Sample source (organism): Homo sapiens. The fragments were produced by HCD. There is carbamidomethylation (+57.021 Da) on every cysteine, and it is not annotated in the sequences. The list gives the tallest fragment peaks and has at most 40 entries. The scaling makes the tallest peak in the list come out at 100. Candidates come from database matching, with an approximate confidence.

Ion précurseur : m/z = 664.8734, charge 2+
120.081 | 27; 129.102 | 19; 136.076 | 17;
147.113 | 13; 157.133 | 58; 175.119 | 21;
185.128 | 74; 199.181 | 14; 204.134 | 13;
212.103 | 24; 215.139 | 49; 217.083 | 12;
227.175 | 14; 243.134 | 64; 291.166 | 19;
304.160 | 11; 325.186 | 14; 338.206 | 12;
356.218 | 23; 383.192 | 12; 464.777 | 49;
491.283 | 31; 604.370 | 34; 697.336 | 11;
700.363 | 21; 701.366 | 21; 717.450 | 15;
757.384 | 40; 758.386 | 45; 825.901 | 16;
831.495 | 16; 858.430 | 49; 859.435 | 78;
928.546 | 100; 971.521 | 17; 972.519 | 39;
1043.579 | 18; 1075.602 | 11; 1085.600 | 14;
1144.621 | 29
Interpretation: LATDPNILSLSGK - confident
PTMs: none; Precursor error: -1.9 ppm; Order not shown by the fragments: L1-A2, S9-L10
Fragment assignments: 147.113 y1; 204.134 y2; 291.166 y3; 491.283 y5; 604.370 y6; 717.450 y7; 831.495 y8; 928.546 y9; 464.777 y9 2+; 1043.579 y10; 1144.621 y11; 185.128 b2; 129.102 y1-H2O; 383.192 b4-H2O; 157.133 a2; 199.181 int. IL-CO; 212.103 int. PN; 217.083 int. TD; 227.175 int. IL; 325.186 int. PNI